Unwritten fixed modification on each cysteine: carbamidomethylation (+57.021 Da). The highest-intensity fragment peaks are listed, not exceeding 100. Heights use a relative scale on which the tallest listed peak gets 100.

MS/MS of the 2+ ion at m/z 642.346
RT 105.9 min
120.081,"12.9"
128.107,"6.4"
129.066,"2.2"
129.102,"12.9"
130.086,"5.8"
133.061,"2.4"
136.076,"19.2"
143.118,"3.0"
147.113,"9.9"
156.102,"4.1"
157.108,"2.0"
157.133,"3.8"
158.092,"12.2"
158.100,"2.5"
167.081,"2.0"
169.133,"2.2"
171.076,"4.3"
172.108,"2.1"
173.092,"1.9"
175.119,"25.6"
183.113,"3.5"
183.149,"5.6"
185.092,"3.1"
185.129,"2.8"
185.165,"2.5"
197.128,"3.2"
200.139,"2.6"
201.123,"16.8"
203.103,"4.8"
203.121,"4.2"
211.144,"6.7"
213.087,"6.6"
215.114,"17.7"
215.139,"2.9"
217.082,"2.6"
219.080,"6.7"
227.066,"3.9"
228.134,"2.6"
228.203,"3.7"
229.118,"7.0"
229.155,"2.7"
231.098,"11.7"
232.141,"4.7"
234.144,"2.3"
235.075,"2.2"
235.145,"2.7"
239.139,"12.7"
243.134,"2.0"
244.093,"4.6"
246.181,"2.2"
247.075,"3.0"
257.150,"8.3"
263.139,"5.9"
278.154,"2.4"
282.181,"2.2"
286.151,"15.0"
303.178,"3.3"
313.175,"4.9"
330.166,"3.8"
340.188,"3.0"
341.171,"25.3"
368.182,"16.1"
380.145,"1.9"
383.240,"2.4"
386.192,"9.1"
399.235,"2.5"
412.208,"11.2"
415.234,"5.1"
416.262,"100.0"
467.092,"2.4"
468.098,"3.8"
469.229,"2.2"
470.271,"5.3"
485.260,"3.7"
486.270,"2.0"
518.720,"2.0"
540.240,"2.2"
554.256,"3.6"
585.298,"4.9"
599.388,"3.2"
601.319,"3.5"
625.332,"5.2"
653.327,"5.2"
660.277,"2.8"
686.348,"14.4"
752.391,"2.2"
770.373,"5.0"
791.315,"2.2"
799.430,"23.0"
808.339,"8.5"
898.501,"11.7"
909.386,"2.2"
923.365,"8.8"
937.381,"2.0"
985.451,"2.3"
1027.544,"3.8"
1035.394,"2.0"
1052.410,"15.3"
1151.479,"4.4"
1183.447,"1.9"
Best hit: [Acetyl]-LTEVLTDSHVK [very likely]
Formula: C56H94N14O20 | Calculated monoisotopic mass: 1282.6769 Da | Backbone bonds with an ion: 10 of 10 | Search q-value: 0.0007 | From protein: Stalled ribosome sensor GCN1 (GCN1, Q92616) | Position in protein: 1543-1553 | Neutral mass: 1282.677 Da
Peak annotations:
ion	m/z
a1	128.107
y1-18	129.102
y1-17	130.086
y1	147.113
b1	156.102
a2	229.155
b2-18	239.139
y2	246.181
b2	257.150
internal TEV	330.166
b3-18	368.182
y3	383.240
b3	386.192
y4	470.271
b4	485.260
y5	585.298
y6	686.348
y7	799.430
y8	898.501
y9	1027.544

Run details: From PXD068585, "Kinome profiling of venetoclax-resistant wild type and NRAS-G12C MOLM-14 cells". Sampled organism(s): Homo sapiens. The peptides come from proteins digested with trypsin. Which instrument and fragmentation? Q Exactive HF and HCD.